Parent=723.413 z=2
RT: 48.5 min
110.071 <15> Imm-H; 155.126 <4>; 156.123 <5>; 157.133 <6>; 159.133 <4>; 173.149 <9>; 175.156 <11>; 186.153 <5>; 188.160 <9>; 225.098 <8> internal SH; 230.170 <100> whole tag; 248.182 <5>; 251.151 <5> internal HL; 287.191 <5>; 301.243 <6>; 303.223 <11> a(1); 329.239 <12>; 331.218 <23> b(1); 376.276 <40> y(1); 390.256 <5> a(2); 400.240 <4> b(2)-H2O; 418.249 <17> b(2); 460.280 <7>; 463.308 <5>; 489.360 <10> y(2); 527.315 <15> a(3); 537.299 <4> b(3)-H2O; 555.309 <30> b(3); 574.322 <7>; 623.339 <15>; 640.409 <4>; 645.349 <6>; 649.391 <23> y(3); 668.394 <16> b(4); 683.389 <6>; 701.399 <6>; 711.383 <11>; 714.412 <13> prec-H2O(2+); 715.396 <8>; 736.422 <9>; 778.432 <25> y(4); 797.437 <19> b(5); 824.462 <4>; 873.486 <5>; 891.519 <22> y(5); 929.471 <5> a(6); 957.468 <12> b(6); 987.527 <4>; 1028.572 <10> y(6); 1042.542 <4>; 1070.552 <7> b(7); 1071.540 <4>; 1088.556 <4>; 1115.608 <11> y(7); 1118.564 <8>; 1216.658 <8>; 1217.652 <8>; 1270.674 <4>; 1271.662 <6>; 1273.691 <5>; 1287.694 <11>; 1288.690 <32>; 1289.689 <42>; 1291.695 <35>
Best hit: [TMT6plex]-TSHLEC[Carbamidomethyl]IK[TMT6plex] (confidence 0.99)
Matched intensity: 56%
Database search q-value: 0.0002
Order taken from the database: none
Likely co-fragmented peptide: [TMT6plex]-VMNHIC[Carbamidomethyl]SK[TMT6plex] (2+), giving 460.280 b(2); 463.308 y(2); 574.322 b(3); 623.339 y(3); 711.383 b(4); 736.422 y(4); 824.462 b(5); 873.486 y(5); 987.527 y(6); 1118.564 y(7)

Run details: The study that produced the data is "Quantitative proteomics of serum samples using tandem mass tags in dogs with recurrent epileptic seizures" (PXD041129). The sample material stems from Canis lupus. Conditions of this sample: material: serum. The peptides result from digestion with trypsin. Run on Q Exactive.